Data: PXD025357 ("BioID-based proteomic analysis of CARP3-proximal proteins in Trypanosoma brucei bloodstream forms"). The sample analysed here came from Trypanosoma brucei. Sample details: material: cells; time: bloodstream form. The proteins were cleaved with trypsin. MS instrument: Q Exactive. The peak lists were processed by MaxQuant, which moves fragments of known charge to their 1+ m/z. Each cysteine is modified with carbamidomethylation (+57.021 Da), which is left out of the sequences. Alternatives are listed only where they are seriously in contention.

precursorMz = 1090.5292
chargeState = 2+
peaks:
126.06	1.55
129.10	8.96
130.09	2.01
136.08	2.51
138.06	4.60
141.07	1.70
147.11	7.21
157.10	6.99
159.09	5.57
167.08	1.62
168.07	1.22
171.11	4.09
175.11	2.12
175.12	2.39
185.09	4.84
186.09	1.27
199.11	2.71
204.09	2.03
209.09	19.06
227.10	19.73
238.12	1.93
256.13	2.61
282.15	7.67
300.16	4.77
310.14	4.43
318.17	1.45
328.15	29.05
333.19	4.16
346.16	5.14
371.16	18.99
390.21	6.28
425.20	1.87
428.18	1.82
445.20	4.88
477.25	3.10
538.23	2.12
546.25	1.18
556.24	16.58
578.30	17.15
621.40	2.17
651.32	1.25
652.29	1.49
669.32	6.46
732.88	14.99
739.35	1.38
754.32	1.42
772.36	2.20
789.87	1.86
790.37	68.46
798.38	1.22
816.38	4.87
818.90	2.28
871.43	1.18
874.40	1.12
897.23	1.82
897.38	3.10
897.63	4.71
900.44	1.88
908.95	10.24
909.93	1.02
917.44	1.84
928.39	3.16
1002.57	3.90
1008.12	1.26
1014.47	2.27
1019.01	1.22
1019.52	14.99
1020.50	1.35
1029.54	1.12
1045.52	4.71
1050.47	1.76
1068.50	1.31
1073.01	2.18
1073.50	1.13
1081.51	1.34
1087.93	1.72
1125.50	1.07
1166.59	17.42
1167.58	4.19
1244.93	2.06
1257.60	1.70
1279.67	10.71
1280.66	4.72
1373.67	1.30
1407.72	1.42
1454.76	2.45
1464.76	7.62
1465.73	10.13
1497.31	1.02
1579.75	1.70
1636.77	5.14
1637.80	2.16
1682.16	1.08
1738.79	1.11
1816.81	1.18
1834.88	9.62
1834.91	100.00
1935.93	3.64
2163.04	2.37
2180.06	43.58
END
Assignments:
* 129.10 = y(1)-H2O+
* 130.09 = y(1)-NH3+
* 147.11 = y(1)+
* 159.09 = immonium W
* 171.11 = TP-CO internal
* 186.09 = GQ internal
* 199.11 = TP internal
* 227.10 = b(2)-H2O+
* 238.12 = PTG-H2O internal
* 256.13 = PTG internal
* 282.15 = TTP-H2O internal
* 300.16 = TTP internal
* 318.17 = a(3)+
* 328.15 = b(3)-H2O+
* 333.19 = y(2)+
* 346.16 = b(3)+
* 371.16 = PTGD internal
* 390.21 = y(3)+
* 425.20 = b(4)-H2O+
* 428.18 = PTGDG internal
* 477.25 = y(4)+
* 556.24 = PTGDGQ internal
* 578.30 = y(5)+
* 732.88 = y(13)++
* 772.36 = y(7)-H2O+
* 790.37 = y(7)+
* 818.90 = y(15)++
* 908.95 = y(17)-H2O++
* 1014.47 = b(10)+
* 1019.01 = y(19)++
* 1019.52 = y(9)+
* 1081.51 = prec-H2O++
* 1166.59 = y(10)+
* 1279.67 = y(11)+
* 1373.67 = b(13)-NH3+
* 1407.72 = y(12)+
* 1464.76 = y(13)+
* 1636.77 = y(15)+
* 1834.91 = y(17)+
* 1935.93 = y(18)+
* 2180.06 = prec+
Ranked matches:
1. (+42.01)-TTTPTGDGQLFTKPDTSGWK: 99%
PTMs: acetylation on the N-terminus
Chemical formula: C96H146N24O34
Calculated mass: 2179.0433 Da
Precursor error: +0.2 ppm
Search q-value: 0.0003
Protein's organism: Trypanosoma brucei
Residues the ladder does not order: P4-T5, G6-D7, T12-K13, P14-D15